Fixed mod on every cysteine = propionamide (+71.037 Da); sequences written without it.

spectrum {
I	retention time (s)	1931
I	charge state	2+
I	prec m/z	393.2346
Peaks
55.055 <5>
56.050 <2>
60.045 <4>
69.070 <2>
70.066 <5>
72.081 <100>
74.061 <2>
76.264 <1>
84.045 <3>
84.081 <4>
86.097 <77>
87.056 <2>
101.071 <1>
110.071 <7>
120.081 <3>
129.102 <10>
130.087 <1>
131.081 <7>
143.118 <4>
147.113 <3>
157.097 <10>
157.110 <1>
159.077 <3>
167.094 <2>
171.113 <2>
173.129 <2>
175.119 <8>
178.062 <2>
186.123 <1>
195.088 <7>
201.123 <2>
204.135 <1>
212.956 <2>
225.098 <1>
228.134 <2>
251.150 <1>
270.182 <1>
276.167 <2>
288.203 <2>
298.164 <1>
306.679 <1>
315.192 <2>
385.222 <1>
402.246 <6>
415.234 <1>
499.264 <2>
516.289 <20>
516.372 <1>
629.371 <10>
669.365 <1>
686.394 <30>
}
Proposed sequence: VGLNNLR
Assignment confidence: 0.99
Other possibilities: n/a
Formula: C33H60N12O10; Mass error: -1.1 ppm; Explained intensity: 79%; Bond coverage: 6 of 6; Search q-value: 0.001; Observed mass: 784.455 Da
Peak labels: imm. V = 72.081, imm. L/I = 86.097, imm. N = 87.056, a2 = 129.102, int(GL-CO) = 143.118, b2 = 157.097, y1-H2O = 157.110, int(GL) = 171.113, y1 = 175.119, int(LN) = 228.134, b3 = 270.182, y2 = 288.203, y5-NH3^2 = 306.679, y5^2 = 315.192, y3-NH3 = 385.222, y3 = 402.246, y4-NH3 = 499.264, y4 = 516.289, y5 = 629.371, y6-NH3 = 669.365, y6 = 686.394

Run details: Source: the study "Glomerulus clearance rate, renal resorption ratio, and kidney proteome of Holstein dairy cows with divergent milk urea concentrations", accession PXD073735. Sample origin: Bos taurus. Cleavage enzyme: trypsin. The spectra were recorded on Q Exactive HF.